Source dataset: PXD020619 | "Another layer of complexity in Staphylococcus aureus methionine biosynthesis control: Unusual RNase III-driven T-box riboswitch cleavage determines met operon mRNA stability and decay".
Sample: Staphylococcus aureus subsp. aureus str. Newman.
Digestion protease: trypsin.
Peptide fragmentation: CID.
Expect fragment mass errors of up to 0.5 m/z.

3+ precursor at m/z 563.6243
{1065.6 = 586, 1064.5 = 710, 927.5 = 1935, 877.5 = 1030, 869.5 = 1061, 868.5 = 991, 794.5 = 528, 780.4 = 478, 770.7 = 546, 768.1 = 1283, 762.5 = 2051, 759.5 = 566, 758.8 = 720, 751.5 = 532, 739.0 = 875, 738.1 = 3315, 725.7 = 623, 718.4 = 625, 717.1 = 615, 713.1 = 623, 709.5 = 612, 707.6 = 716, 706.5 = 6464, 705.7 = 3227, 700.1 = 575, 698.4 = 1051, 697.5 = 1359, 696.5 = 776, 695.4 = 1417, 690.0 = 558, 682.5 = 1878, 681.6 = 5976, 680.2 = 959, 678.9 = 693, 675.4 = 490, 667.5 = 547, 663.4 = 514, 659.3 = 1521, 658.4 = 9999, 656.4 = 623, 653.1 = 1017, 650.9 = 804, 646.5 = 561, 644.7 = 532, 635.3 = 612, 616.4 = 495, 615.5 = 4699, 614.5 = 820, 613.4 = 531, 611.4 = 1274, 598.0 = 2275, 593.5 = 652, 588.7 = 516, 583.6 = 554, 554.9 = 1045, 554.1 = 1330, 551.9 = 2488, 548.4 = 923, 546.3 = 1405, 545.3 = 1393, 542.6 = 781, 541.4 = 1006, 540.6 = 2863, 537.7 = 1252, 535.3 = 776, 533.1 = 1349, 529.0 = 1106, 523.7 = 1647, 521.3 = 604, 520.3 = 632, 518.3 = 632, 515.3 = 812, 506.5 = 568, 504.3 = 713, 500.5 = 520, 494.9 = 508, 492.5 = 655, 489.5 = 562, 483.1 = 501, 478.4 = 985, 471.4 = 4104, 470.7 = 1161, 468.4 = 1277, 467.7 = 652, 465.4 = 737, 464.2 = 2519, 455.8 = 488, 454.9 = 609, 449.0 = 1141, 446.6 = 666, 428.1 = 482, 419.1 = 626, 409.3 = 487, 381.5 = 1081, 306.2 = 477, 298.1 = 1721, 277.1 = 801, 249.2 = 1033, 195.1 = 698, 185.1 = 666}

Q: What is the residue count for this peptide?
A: Residue count: 14.

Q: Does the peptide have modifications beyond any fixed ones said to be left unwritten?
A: Yes, as follows: carbamidomethylation on C1 and a heavy SILAC label on K14.

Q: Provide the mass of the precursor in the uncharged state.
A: In daltons, 1687.851, from (m/z − 1.00728) × 3.

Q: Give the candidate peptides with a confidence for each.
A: C[Carbamidomethyl]THIVSNDFFTLVK[Label:13C(6)15N(2)], probability 0.99

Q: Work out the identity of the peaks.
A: 464.2 -> b8++, 468.4 -> y4, 529.0 -> b9-H2O++, 537.7 -> b9++, 611.4 -> b5 or b10++, 615.5 -> y5, 616.4 -> y5 isotope, 653.1 -> b11-H2O++, 705.7 -> y12-H2O++, 718.4 -> b12++, 762.5 -> y6, 768.1 -> b13++, 877.5 -> y7, 927.5 -> b8

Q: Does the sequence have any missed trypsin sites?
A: Missed sites: 0.

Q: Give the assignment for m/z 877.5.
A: At m/z 877.5: y7, corresponding to the last 7 residues (DFFTLVK), charge 1+.